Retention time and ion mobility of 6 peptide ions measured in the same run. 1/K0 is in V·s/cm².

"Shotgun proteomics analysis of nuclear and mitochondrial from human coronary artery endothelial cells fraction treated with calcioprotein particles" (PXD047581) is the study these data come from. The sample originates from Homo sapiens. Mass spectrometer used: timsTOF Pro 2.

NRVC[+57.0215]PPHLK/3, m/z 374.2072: 8.0 min, 1/K0 0.730
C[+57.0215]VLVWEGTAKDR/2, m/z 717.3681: 20.2 min, 1/K0 1.023
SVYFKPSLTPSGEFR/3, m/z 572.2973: 29.6 min, 1/K0 0.796
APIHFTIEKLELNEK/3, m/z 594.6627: 30.5 min, 1/K0 0.860
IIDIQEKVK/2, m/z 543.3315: 14.9 min, 1/K0 0.894
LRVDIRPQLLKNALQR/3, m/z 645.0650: 30.1 min, 1/K0 0.953